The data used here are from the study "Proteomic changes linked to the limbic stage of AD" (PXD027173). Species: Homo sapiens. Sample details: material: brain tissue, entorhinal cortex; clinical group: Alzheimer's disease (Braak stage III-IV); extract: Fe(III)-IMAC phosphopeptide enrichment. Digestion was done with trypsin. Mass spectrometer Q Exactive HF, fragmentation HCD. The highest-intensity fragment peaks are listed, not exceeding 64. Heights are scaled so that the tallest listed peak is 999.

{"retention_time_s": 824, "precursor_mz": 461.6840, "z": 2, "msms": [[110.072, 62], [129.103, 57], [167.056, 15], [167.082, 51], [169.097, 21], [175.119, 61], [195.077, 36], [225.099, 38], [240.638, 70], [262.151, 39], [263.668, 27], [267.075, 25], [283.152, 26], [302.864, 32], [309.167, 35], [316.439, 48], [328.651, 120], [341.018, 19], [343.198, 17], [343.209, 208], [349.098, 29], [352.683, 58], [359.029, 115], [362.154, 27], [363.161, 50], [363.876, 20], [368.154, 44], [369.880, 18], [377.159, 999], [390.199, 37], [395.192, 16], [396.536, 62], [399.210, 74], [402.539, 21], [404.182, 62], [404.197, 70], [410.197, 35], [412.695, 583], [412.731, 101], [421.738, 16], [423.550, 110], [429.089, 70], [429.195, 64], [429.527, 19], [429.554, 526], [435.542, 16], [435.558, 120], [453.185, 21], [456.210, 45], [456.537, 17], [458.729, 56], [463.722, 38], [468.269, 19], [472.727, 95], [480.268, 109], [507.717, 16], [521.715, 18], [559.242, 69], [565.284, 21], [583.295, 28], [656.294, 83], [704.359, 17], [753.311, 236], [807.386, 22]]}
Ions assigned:
p-H3PO4++: 412.695
y5++: 328.651
y5: 656.294
y3: 399.210
y4: 559.242
immonium H: 110.072
y1: 175.119
y6-H3PO4++: 363.161
y2: 262.151
b2: 267.075
b2-H3PO4: 169.097
Top hit: VS[+79.9663]PC[+57.0215]HSR
Match confidence: firm
PTMs: phosphorylation on S2 and carbamidomethylation on C4; Precursor mass error: +0.7 ppm; Intensity explained: 22%; Cleavages seen: 5 of 6